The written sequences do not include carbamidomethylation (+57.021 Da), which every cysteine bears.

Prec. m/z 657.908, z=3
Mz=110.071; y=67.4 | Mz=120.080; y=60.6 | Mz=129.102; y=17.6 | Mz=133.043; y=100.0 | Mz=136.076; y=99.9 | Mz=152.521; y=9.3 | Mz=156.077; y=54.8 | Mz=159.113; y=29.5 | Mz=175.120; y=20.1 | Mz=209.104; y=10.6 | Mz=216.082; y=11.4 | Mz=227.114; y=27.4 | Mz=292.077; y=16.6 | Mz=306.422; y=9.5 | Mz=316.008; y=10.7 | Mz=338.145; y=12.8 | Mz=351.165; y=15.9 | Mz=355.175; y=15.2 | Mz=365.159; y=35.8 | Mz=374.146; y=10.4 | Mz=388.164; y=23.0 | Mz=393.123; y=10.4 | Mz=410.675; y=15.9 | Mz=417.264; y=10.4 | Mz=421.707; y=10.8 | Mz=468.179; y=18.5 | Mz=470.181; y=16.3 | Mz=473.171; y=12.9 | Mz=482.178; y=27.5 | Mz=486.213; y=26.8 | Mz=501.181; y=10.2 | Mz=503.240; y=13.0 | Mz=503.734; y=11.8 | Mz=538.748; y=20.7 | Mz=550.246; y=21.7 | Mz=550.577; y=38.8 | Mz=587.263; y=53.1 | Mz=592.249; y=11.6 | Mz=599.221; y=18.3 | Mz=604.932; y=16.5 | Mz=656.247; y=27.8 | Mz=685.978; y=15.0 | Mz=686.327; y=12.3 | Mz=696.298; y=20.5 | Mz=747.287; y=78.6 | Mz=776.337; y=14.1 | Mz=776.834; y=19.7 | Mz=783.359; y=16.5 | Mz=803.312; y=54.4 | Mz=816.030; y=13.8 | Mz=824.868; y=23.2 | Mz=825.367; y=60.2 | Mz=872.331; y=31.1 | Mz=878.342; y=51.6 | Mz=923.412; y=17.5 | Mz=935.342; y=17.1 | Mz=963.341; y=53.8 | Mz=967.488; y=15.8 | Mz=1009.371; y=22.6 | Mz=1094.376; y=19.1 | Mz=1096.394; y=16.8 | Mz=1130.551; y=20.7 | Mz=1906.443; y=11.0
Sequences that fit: {"TCHAEGFCMMCTMQAH": "firm, 99%"}
Mods: only the fixed ones | Backbone bonds with an ion: 12 of 15 | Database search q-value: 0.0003 | From protein: Ubiquitin carboxyl-terminal hydrolase 42 (USP42, Q9H9J4) | Location: 147-162 | Species: Homo sapiens | Neutral mass: 1970.702 Da | Termini: one end was not made by the enzyme | Residues whose order the peaks leave open: T1-A4
Annotated peaks: 133.043 is immonium C(cam); 747.287 is y6; 110.071 is immonium H; 120.080 is immonium F; 156.077 is y1; 803.312 is b7; 963.341 is b8; 587.263 is y5; 878.342 is y7; 656.247 is b6; 482.178 is b8^2; 227.114 is y2; 486.213 is y4; 1009.371 is y8; 1094.376 is b9; 599.221 is b5; 292.077 is int(CM); 470.181 is b4; 355.175 is y3; 473.171 is b8-18^2; 338.145 is y3-17; 209.104 is y2-18; 374.146 is y6^2; 393.123 is int(MCT)

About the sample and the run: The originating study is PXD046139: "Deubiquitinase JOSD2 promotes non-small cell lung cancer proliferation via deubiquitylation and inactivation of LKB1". The analysed material came from Homo sapiens. The sample: material: cell lysate affinity pull-down. The proteins were cleaved with trypsin. The spectra come from Q Exactive Plus, and fragmentation was by HCD.